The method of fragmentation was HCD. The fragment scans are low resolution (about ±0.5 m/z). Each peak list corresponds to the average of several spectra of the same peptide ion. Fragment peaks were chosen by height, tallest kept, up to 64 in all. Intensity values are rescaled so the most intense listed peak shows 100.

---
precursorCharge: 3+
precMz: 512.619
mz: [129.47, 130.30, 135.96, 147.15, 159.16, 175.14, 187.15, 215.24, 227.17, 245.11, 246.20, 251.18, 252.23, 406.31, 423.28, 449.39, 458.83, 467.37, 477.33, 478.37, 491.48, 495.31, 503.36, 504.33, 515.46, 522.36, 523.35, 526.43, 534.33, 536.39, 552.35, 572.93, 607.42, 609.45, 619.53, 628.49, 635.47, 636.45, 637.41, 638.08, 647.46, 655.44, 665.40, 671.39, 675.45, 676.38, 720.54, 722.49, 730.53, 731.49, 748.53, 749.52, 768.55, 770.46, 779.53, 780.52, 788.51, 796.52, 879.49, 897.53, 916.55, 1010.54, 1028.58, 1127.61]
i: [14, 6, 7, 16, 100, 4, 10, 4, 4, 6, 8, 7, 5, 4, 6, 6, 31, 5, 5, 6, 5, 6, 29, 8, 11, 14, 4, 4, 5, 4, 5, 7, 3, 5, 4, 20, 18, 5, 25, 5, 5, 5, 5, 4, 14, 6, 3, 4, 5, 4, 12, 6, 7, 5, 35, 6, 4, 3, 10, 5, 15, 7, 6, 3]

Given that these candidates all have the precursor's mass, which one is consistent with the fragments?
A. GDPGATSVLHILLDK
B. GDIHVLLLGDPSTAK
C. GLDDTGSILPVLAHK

Choose B, GDIHVLLLGDPSTAK. The b and y ions that match come to 3 for A, 11 for B and 1 for C.

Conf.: near certain, 99%
Fragment annotation:
- 147.15: y1
- 406.31: y4
- 503.36: y5
- 675.45: y7
- 788.51: y8
- 423.28: b4
- 522.36: b5
- 635.47: b6
- 748.53: b7
- 609.45: b12^2
- 770.46: y8-H2O
- 730.53: b7-H2O
- 607.42: a6
- 523.35: b5 13C
- 636.45: b6 13C
- 676.38: y7 13C
- 749.52: b7 13C